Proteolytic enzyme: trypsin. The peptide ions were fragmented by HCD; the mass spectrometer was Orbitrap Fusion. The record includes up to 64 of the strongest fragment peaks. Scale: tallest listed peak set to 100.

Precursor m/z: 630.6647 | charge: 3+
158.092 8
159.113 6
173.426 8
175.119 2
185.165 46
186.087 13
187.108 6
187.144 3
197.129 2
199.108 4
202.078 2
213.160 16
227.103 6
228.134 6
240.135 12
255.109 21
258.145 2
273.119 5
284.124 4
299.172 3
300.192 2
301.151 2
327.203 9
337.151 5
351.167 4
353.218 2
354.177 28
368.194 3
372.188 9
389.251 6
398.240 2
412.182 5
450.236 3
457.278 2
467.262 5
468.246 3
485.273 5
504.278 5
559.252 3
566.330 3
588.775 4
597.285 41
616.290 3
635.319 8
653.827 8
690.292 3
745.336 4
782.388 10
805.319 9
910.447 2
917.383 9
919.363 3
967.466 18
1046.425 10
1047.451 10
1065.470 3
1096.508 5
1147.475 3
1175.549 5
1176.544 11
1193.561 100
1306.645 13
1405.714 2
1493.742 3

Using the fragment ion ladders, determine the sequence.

Charge 3+ and m/z 630.6647 put the neutral mass of the precursor at 1888.972 Da.

y series, read from the C-terminus, starting from water plus a proton (19.018):
y? 389.251: +370.233 = an unassigned stretch
y? 504.278: +115.027 = D
y? 635.319: +131.041 = M
y? 782.388: +147.069 = F
y? 910.447: +128.059 = Q
y? 967.466: +57.019 = G
y? 1096.508: +129.042 = E
y? 1193.561: +97.053 = P
y? 1306.645: +113.084 = L/I
y? 1405.714: +99.069 = V
Delta mass, final y ion to intact peptide (MH+): 484.27 = an unassigned stretch

b series read N-terminus first; origin at a proton (1.007):
b2 213.160: +212.153 = perhaps L/I + V (order unknown)
b3 327.203: +114.043 = N
b4 398.240: +71.037 = A
b5 485.273: +87.033 = S

That gives <gap 212.153>NASVLPEGQFMD<gap 370.233>; these steps do not settle the rest. L stands for leucine or isoleucine, which have the same mass.

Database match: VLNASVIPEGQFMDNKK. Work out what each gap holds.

- VL: calculated 212.152, observed 212.153
- NKK: calculated 370.233, observed 370.233
Whole peptide: calculated 1888.972 Da, measured 1888.972.

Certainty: 99%
Peak assignments:
| m/z | ion |
|---|---|
| 1193.561 | y10 |
| 185.165 | a2 |
| 597.285 | y10++ |
| 255.109 | int(NAS-H2O) |
| 967.466 | y8 |
| 213.160 | b2 |
| 186.087 | int(NA) |
| 1306.645 | y11 |
| 240.135 | int(ASV-H2O) |
| 1176.544 | y10-NH3 |
| 782.388 | y6 |
| 327.203 | b3 |
| 372.188 | int(NASV) |
| 635.319 | y5 |
| 158.092 | int(NA-CO) |
| 653.827 | y11++ |
| 227.103 | int(PE) |
| 228.134 | int(LN) |
| 187.108 | int(SV) |
| 389.251 | y3 |
| 159.113 | int(SV-CO) |
| 1096.508 | y9 |
| 1175.549 | y10-H2O |
| 467.262 | b5-H2O |
| 273.119 | int(NAS) |
| 504.278 | y4 |
| 412.182 | int(PEGQ) |
| 485.273 | b5 |
| 199.108 | int(PE-CO) |
| 588.775 | y10-NH3++ |
| 284.124 | int(PEG) |
| 468.246 | b5-NH3 |
| 566.330 | b6-H2O |
| 559.252 | int(PEGQF) |
| 299.172 | int(LNA) |
| 690.292 | int(PEGQFM) |
| 258.145 | int(ASV) |
| 457.278 | a5 |
| 300.192 | int(SVI) |
| 1405.714 | y12 |
| 398.240 | b4 |
| 910.447 | y7 |